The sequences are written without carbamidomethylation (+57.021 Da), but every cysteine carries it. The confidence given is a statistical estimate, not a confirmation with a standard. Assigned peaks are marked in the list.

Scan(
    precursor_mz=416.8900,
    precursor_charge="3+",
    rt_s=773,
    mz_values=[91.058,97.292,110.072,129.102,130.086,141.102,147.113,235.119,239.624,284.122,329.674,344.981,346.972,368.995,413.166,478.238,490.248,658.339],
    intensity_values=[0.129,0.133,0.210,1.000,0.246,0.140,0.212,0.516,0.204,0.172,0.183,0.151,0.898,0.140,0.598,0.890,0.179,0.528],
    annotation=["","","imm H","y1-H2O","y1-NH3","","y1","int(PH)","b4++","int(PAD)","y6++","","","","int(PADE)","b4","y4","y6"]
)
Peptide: KDPHIPADEVK
Confidence in the match: 90%
Modified residues: none | Molecular formula: C55H89N15O18 | Monoisotopic mass: 1247.6510 Da | Precursor error: -2.3 ppm | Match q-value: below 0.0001 | Protein: Carboxymethylenebutenolidase (CCNA_00511, A0A0H3C611) | Protein positions: 164-174 | Species: Caulobacter vibrioides | Precursor neutral mass: 1247.648 Da

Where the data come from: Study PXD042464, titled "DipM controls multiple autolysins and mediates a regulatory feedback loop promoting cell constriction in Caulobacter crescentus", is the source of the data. Source species: Caulobacter vibrioides. Sample conditions: strain: NA1000 derivative; material: cells; extract: anti-FLAG co-immunoprecipitation after formaldehyde crosslinking. Proteolysis was carried out with trypsin. The instrument was Q Exactive Plus, and the fragmentation method was HCD.